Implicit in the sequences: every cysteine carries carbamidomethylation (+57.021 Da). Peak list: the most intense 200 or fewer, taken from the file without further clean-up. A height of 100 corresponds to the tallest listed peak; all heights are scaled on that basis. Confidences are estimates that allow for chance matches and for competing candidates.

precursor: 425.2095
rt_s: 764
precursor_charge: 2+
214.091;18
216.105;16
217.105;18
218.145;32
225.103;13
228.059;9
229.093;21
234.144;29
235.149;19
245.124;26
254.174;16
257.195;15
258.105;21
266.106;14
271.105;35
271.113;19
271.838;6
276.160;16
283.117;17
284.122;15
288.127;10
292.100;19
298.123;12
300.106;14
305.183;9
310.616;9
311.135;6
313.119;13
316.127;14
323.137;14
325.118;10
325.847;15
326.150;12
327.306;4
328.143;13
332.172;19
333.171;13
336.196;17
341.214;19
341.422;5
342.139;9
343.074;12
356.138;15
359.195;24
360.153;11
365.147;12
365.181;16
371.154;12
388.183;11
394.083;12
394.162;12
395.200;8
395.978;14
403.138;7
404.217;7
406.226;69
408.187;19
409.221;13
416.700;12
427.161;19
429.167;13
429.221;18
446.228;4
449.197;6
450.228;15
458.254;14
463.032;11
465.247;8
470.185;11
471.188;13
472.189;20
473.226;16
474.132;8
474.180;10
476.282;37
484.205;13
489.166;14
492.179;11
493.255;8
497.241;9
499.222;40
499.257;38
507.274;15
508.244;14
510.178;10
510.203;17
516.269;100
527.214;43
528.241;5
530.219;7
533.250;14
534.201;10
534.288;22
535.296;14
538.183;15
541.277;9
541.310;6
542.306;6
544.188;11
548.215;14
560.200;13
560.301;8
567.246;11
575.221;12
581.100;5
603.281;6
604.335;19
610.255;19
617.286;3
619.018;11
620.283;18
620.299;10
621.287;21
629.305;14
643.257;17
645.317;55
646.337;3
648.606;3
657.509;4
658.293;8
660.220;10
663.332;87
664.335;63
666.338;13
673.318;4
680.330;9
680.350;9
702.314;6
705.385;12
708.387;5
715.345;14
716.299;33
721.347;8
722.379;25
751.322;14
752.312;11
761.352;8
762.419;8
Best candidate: WEQTASK
Assignment confidence: 95%
Other candidates: nothing close
Mods: none; Mass error: +1.9 ppm; Share of listed intensity explained: 26%; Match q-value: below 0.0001; Species: Caulobacter vibrioides; Measured neutral mass: 848.404 Da
Ions assigned:
516.269	y5-H2O
663.332	y6
406.226	y4
664.335	y6 isotope
645.317	y6-H2O
527.214	b4-H2O
234.144	y2
534.288	y5
332.172	y6++
427.161	b3-NH3
316.127	b2
535.296	y5 isotope
298.123	b2-H2O
416.700	precursor-NH3++
388.183	int QTAS
305.183	y3

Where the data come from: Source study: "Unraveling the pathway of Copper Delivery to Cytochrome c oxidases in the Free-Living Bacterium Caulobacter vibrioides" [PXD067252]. Sample species: Caulobacter vibrioides NA1000. The sample: strain: NA1000; material: whole cells. The digest was prepared with trypsin. For these measurements the instrument was timsTOF Pro.